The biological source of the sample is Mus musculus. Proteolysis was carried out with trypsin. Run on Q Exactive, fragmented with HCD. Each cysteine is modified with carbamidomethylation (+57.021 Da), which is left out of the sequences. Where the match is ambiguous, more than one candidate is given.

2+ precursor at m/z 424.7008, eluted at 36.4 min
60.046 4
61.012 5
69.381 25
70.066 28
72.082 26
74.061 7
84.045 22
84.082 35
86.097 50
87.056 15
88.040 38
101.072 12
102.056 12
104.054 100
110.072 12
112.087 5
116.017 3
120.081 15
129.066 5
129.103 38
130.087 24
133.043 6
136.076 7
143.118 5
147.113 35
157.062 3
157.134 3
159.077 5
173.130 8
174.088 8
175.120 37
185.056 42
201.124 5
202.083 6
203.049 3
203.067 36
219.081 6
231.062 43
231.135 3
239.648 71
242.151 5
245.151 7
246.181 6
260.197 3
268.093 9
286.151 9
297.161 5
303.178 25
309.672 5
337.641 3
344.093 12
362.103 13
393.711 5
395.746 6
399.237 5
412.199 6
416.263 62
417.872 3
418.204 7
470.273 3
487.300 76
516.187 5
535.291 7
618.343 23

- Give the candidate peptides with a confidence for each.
  DN[Deamidated]MALQR
Conf.: very high, 98%
Not ruled out: none close

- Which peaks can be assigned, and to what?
  - y1, 175.120
- y2, 303.178
- y3, 416.263
- y4, 487.300
- y5, 618.343
- y5++, 309.672
- b2, 231.062
- b3, 362.103
- y2-NH3, 286.151
- y3-NH3, 399.237
- y4-NH3, 470.273
- b3-H2O, 344.093
- a1, 88.040
- a2, 203.067
- int LQ, 242.151
- imm. Q-NH3, 84.045
- imm. L/I, 86.097
- imm. Q, 101.072
- imm. M, 104.054
- imm. R-NH3, 112.087

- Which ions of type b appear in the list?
  b2 and b3.

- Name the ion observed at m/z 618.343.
  Peak at m/z 618.343, assigned y5: the last 5 residues (MALQR), charge 1+.